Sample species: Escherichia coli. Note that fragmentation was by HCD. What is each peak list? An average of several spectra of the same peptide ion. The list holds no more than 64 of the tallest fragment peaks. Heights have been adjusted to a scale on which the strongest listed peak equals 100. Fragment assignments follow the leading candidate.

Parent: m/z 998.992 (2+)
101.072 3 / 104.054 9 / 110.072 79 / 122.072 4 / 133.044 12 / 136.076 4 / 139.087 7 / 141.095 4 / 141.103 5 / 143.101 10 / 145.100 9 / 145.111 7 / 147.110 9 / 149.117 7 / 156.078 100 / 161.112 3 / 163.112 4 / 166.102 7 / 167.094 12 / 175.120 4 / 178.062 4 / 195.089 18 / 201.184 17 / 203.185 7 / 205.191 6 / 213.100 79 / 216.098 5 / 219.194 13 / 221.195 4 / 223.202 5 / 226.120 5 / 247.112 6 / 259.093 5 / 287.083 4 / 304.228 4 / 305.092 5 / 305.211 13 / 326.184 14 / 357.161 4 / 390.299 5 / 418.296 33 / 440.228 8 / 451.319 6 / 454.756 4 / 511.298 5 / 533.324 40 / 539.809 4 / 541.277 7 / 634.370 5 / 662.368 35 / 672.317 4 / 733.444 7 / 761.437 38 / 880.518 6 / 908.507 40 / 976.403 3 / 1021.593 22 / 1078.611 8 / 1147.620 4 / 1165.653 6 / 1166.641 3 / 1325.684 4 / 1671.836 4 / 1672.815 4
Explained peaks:
156.078 → y(1) +H
213.100 → y(2) +G
326.184 → y(3) +I
440.228 → y(4) +N
541.277 → y(5) +T
672.317 → y(6) +M
976.403 → y(9) +GSC[Carbamidomethyl]
418.296 → b(1) +[iTRAQ8plex]-I
533.324 → b(2) +D
662.368 → b(3) +E
761.437 → b(4) +V
908.507 → b(5) +F
1021.593 → b(6) +I
1078.611 → b(7) +G
1165.653 → b(8) +S
1325.684 → b(9) +C[Carbamidomethyl]
195.089 → y(2)-H2O
634.370 → a(3)
733.444 → a(4)
880.518 → a(5)
216.098 → internal-TN
287.083 → internal-GSC[Carbamidomethyl]-H2O
305.092 → internal-GSC[Carbamidomethyl]
104.054 → Imm-M
110.072 → Imm-H
133.044 → Imm-C(cam)
305.211 → cleaved tag
1166.641 → b(8) 13C
Best candidate: [iTRAQ8plex]-IDEVFIGSC[Carbamidomethyl]MTNIGH
Estimated confidence: 99%
Modifications: an iTRAQ 8-plex tag on the N-terminus and carbamidomethylation on C9
Share of listed intensity explained: 74%
Bonds covered: 14 of 14
Protein match: Aconitate hydratase B (acnB, P36683)
Position in protein: 702-716
Taxon: Escherichia coli